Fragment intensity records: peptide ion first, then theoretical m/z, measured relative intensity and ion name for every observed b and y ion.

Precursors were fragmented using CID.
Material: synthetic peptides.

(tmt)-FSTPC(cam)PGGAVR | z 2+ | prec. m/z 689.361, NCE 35
<peaks>
230.137 = 20% <y5++>
377.239 = 32% <b1+>
402.246 = 3% <y4+>
464.271 = 25% <b2+>
556.320 = 22% <y6+>
565.318 = 52% <b3+>
662.371 = 15% <b4+>
716.351 = 3% <y7+>
813.404 = 100% <y8+>
822.402 = 48% <b5+>
914.451 = 28% <y9+>
976.476 = 5% <b7+>
1001.483 = 65% <y10+>
1033.497 = 8% <b8+>
1104.535 = 22% <b9+>
1203.603 = 22% <b10+>
</peaks>

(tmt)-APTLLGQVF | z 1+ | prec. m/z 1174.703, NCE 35
<peaks>
398.260 = 2% <b2+>
499.308 = 11% <b3+>
612.392 = 29% <b4+>
725.476 = 46% <b5+>
782.497 = 19% <b6+>
874.503 = 26% <y8+>
910.556 = 100% <b7+>
1009.624 = 100% <b8+>
</peaks>

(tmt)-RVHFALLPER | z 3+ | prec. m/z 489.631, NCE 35
<peaks>
175.119 = 24% <y1+>
193.639 = 2% <b1++>
304.162 = 2% <y2+>
311.703 = 7% <b3++>
385.237 = 13% <b4++>
386.271 = 4% <b1+>
401.214 = 18% <y3+>
420.756 = 25% <b5++>
477.298 = 39% <b6++>
485.340 = 1% <b2+>
514.298 = 12% <y4+>
533.840 = 54% <b7++>
541.311 = 1% <y9++>
582.366 = 6% <b8++>
622.399 = 4% <b3+>
627.382 = 20% <y5+>
646.887 = 100% <b9++>
698.420 = 20% <y6+>
840.504 = 1% <b5+>
845.488 = 7% <y7+>
953.588 = 3% <b6+>
982.547 = 1% <y8+>
1066.672 = 6% <b7+>
</peaks>